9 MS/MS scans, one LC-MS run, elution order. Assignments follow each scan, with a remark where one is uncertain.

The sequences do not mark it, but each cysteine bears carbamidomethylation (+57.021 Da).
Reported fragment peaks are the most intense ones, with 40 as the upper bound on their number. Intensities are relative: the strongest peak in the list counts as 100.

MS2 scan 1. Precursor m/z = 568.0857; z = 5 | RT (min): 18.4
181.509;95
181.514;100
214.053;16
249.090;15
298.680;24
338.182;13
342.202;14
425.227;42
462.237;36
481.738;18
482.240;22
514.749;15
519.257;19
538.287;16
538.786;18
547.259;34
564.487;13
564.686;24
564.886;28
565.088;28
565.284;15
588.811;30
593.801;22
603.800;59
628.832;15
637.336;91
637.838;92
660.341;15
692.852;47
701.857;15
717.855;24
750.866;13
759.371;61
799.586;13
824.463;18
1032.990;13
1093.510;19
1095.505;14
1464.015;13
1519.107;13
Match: TM(ox)LM(ox)KPDIMLLDEPTNHLDVHNVK [70%]; or TM(ox)LMKPDIM(ox)LLDEPTNHLDVHNVK [15%]
Same sequence; the site is what is uncertain.
Species: Chlamydomonas reinhardtii
Ions assigned for the first candidate: y5²⁺ 298.68; y7 824.46; y9²⁺ 538.29; y10²⁺ 588.81; y11²⁺ 637.34; y11³⁺ 425.23; y12²⁺ 701.86; y13²⁺ 759.37; b2 249.09; b8²⁺ 481.74; b9 1093.51; b9²⁺ 547.26; b10²⁺ 603.80; b11²⁺ 660.34; b12²⁺ 717.86; y12-H2O²⁺ 692.85; prec-H2O⁵⁺ 564.49; prec-NH3⁵⁺ 564.69; internal-LLD 342.20; y9²⁺ iso1 538.79; prec-NH3⁵⁺ iso1 564.89; prec-NH3⁵⁺ iso2 565.09; prec-NH3⁵⁺ iso3 565.28; y11²⁺ iso1 637.84

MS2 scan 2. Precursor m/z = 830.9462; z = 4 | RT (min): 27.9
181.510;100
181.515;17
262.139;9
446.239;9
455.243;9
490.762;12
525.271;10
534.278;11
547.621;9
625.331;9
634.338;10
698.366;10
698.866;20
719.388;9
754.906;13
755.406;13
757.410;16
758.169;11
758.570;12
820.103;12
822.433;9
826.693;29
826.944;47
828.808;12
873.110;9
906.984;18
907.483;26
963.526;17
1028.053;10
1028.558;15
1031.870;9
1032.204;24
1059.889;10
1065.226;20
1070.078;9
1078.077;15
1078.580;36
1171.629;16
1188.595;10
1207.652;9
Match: KVGDLTGHTASVTQIALDERLNHVFTLAADK [90%]
Precursor mass error: +1.0 ppm; Share of listed intensity explained: 53%; Cleavages seen: 10 of 30; Species: Chlamydomonas reinhardtii
Ions assigned: y2 262.14; y13²⁺ 757.41; y16²⁺ 906.98; y17²⁺ 963.53; y19²⁺ 1078.08; y29³⁺ 1031.87; b9²⁺ 455.24; b10²⁺ 490.76; b11²⁺ 534.28; b13²⁺ 634.34; b14²⁺ 698.37; b15²⁺ 754.91; b9-H2O²⁺ 446.24; b11-H2O²⁺ 525.27; b13-H2O²⁺ 625.33; prec-NH3⁴⁺ 826.69; b15²⁺ iso1 755.41; prec-NH3⁴⁺ iso1 826.94; y16²⁺ iso1 907.48; y29³⁺ iso1 1032.20; y19²⁺ iso1 1078.58

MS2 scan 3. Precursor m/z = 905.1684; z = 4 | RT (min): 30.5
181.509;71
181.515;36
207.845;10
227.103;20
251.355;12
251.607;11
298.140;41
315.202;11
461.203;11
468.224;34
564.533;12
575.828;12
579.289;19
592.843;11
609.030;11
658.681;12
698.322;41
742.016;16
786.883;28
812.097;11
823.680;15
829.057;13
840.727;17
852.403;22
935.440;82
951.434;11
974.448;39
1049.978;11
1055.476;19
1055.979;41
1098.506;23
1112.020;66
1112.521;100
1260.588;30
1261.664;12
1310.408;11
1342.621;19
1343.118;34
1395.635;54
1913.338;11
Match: RGVPPNHM(ox)VEGPDGLMQDYLPEAYPMQPYGSR [60%]
Ions assigned: y5 579.29; y8 935.44; y8²⁺ 468.22; y9 1098.51; y12 1395.64; y12²⁺ 698.32; b15²⁺ 786.88; b16²⁺ 852.40; b19²⁺ 1055.48; b20²⁺ 1112.02; b23²⁺ 1260.59; b23³⁺ 840.73; internal-PE 227.10; internal-PEA 298.14; internal-PEAY 461.20; b19²⁺ iso1 1055.98; b20²⁺ iso1 1112.52

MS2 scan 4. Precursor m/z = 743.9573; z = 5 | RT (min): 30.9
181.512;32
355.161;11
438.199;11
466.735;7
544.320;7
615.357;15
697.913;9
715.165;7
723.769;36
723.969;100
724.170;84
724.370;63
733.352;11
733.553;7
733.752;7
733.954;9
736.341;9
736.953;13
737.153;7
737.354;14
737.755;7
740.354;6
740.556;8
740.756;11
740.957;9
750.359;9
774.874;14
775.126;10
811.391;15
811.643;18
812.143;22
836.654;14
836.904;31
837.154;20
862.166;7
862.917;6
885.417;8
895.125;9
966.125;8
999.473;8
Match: EAATTFVTELTSGKEFM(ox)ADHKEGQM(ox)ESLAANIAR [60%]
Ions assigned: y5 544.32; y6 615.36; y27³⁺ 999.47; b4-H2O 355.16; b15-NH3²⁺ 774.87; prec-H2O⁵⁺ 740.35; prec-NH3⁵⁺ 740.56; prec-NH3⁵⁺ iso1 740.76; prec-NH3⁵⁺ iso2 740.96

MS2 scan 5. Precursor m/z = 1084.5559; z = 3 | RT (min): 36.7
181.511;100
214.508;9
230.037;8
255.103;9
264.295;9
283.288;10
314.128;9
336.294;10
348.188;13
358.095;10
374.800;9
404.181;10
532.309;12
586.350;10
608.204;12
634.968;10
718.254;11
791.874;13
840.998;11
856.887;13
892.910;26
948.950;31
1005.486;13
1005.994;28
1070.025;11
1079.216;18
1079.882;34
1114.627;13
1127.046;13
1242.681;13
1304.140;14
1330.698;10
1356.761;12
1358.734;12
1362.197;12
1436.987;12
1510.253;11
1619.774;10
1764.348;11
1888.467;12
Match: VAVEMVTEARDHDQMALIQNNAVALALNSK [60%]
Ions assigned: y3 348.19; y5 532.31; y11 1114.63; y12 1242.68; b15²⁺ 856.89; b17²⁺ 948.95; b18²⁺ 1005.49; b24²⁺ 1304.14; b18²⁺ iso1 1005.99

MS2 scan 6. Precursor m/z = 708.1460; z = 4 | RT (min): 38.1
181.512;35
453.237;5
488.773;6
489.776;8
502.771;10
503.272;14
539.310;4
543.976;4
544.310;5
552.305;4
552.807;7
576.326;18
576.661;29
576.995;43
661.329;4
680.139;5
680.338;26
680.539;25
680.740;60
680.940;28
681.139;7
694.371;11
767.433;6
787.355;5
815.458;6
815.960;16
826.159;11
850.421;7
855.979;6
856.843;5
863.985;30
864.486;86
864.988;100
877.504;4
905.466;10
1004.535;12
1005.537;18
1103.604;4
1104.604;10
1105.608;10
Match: MALAAHVPNVVPPPYRPLVVAGAFGTGK [60%]
Ions assigned: y16²⁺ 815.46; y16³⁺ 543.98; y17²⁺ 863.99; y17³⁺ 576.33; b7 694.37; b9 905.47; b9²⁺ 453.24; b10 1004.54; b10²⁺ 502.77; b11 1103.60; b11²⁺ 552.31; y16³⁺ iso1 544.31; y17³⁺ iso1 576.66; y17³⁺ iso2 577.00

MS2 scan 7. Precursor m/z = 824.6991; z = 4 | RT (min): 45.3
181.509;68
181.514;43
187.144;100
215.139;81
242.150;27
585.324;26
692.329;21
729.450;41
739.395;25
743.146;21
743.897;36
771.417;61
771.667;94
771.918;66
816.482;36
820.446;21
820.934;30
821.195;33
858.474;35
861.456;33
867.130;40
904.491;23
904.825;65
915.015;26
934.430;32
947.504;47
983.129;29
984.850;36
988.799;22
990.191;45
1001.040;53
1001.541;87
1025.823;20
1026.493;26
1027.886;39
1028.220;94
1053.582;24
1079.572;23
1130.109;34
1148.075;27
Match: TLLQELQQALDVESKLPQHATTIAGHGQIR [60%]
Ions assigned: y10 1053.58; y14²⁺ 743.90; y20²⁺ 1079.57; y25³⁺ 904.49; y26³⁺ 947.50; y27³⁺ 990.19; y28³⁺ 1027.89; b2 215.14; b5 585.32; a2 187.14; prec-NH3⁴⁺ 820.45; internal-IAG 242.15; y25³⁺ iso1 904.83; y28³⁺ iso1 1028.22

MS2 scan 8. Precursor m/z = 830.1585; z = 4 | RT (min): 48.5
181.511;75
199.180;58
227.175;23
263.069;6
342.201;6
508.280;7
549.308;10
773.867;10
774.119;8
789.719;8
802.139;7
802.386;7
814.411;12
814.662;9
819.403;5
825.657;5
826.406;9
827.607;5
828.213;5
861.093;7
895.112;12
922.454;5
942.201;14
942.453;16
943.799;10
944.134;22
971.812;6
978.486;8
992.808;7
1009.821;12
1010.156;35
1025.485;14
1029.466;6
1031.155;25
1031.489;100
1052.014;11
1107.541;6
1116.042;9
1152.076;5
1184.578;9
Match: LIDM(ox)FTTIHQFSSLEQHTHIEGLDTM(ox)LK [90%]
Precursor mass error: -1.8 ppm; Share of listed intensity explained: 30%; Cleavages seen: 7 of 27; Species: Chlamydomonas reinhardtii
Ions assigned: y4 508.28; y8 922.45; y20³⁺ 789.72; y22³⁺ 861.09; y24³⁺ 943.80; y25³⁺ 992.81; y26³⁺ 1031.16; b2 227.18; b3 342.20; a2 199.18; prec-H2O⁴⁺ 825.66; y24³⁺ iso1 944.13

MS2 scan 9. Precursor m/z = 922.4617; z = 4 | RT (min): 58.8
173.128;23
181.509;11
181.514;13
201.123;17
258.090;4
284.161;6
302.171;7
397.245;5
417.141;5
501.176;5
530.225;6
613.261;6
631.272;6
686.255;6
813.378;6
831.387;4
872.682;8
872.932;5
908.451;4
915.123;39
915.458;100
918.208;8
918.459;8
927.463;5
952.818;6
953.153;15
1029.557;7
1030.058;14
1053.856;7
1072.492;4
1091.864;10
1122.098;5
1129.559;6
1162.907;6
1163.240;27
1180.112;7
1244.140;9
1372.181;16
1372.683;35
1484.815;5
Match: TVTIDDWIPCGADGQPMFAKPKGDEAWVVLLEK [60%]
Ions assigned: y18²⁺ 1029.56; y20²⁺ 1122.10; y25²⁺ 1372.18; y25³⁺ 915.12; y26³⁺ 952.82; y31³⁺ 1162.91; b2 201.12; b3 302.17; b7 831.39; b3-H2O 284.16; b4-H2O 397.25; b7-H2O 813.38; a2 173.13; prec-NH3⁴⁺ 918.21; internal-DDW 417.14; internal-PCGAD 501.18; internal-IDDW 530.23; y25³⁺ iso1 915.46; prec-NH3⁴⁺ iso1 918.46; y26³⁺ iso1 953.15; y18²⁺ iso1 1030.06; y25²⁺ iso1 1372.68

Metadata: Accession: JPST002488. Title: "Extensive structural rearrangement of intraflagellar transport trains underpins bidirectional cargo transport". Species: Chlamydomonas reinhardtii. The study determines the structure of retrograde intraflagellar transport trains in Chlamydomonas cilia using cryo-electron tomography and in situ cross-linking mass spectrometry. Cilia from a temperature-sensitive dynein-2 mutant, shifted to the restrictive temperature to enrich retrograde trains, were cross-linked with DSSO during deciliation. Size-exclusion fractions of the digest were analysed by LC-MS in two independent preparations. The proteins underwent trypsin digestion. Tandem mass spectra were obtained on Orbitrap Eclipse.